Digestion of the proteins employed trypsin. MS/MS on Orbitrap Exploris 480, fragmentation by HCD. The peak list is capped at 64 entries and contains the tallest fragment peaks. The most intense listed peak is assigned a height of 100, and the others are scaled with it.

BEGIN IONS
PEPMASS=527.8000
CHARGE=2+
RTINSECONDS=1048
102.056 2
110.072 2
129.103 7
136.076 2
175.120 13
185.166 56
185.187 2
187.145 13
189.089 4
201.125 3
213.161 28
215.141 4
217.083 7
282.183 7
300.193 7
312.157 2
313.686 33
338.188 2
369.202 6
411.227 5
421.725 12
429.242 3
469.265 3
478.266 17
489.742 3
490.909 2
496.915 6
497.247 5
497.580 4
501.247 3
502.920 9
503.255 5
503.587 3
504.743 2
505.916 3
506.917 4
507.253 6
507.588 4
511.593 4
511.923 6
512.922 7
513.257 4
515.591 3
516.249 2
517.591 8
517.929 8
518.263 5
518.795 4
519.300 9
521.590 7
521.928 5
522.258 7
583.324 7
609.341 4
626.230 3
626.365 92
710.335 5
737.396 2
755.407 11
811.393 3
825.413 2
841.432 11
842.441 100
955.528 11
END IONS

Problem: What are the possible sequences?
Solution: VLSEPPKER (secure)

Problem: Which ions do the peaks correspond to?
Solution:
y1+	175.120
y5+	626.365
y5++	313.686
y6+	755.407
y7+	842.441
y7++	421.725
y8+	955.528
y8++	478.266
b2+	213.161
b3+	300.193
y5-NH3+	609.341
y6-H2O+	737.396
y6-H2O++	369.202
y7-NH3+	825.413
y8-H2O++	469.265
b3-H2O+	282.183
b4-H2O+	411.227
a2+	185.166
p-H2O++	518.795
internal SE-CO	189.089
internal LS	201.125
internal SE	217.083
imm(E)	102.056